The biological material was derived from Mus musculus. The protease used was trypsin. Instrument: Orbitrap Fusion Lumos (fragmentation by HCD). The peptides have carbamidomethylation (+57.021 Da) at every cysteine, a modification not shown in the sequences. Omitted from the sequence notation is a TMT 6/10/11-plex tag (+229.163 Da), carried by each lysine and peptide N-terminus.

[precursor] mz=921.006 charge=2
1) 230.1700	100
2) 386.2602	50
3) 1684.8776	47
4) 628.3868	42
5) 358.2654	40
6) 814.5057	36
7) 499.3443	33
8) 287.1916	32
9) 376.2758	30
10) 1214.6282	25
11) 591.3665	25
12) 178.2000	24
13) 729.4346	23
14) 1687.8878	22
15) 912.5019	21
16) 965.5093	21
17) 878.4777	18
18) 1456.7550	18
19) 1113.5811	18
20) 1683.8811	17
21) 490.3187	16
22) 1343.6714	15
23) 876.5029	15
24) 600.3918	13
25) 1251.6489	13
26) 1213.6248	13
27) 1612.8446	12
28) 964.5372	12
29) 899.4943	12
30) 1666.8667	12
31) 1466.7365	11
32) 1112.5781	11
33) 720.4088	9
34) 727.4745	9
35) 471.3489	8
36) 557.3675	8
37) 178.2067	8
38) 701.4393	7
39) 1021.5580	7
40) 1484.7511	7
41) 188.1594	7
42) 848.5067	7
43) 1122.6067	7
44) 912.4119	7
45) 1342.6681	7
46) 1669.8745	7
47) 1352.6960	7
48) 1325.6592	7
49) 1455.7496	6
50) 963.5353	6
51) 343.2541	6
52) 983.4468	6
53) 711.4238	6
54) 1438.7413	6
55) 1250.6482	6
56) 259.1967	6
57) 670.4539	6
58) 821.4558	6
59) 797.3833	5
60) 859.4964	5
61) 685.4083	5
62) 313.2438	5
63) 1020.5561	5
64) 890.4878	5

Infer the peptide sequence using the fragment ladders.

Precursor m/z 921.006, charge 2+, neutral mass 1839.997 Da.

The y ions, taken from the C-terminus, build up from water plus a proton (19.018):
y1 376.2758: +357.2580 = K(+229.16)
y2 490.3187: +114.0429 = N
y3 591.3665: +101.0478 = T
y4 720.4088: +129.0423 = E
y5 821.4558: +101.0470 = T
y6 878.4777: +57.0219 = G
y7 965.5093: +87.0316 = S
y8 1112.5781: +147.0688 = F
y9 1213.6248: +101.0467 = T
y10 1342.6681: +129.0433 = E
y11 1455.7496: +113.0815 = L/I
Whole peptide (MH+) minus the last y ion: 385.26 = a gap that may be R, or G + V, after taking off the terminal +229.16 (this step gives no order)

b series from the N-terminal end, starting value H+ (1.007):
b1 287.1916: +286.1843 = G with the terminal +229.16
b2 386.2602: +99.0686 = V
b3 499.3443: +113.0841 = L/I
b4 628.3868: +129.0425 = E
b5 729.4346: +101.0478 = T
b6 876.5029: +147.0683 = F
b7 963.5353: +87.0324 = S
b8 1020.5561: +57.0208 = G
b10 1250.6482: +230.0921 = a gap that may be E + T, or M + V (this step gives no order)
Between the last b ion and the whole peptide (MH+ - H2O): 572.35 = residues left unassigned

The spectrum is assigned to GVLETFSGTETNK, calculated mass 1839.998 Da. Note that the steps do not separate L from I.

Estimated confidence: 99%
Peak labels: 376.2758 [y1+]; 490.3187 [y2+]; 591.3665 [y3+]; 720.4088 [y4+]; 821.4558 [y5+]; 878.4777 [y6+]; 965.5093 [y7+]; 1112.5781 [y8+]; 1213.6248 [y9+]; 1342.6681 [y10+]; 1455.7496 [y11+]; 287.1916 [b1+]; 386.2602 [b2+]; 499.3443 [b3+]; 628.3868 [b4+]; 729.4346 [b5+]; 876.5029 [b6+]; 963.5353 [b7+]; 1020.5561 [b8+]; 1250.6482 [b10+]; 711.4238 [b5-H2O+]; 259.1967 [a1+]; 358.2654 [a2+]; 471.3489 [a3+]; 600.3918 [a4+]; 701.4393 [a5+]; 848.5067 [a6+]; 912.5019 [precursor-NH3++]; 230.1700 [cleaved tag]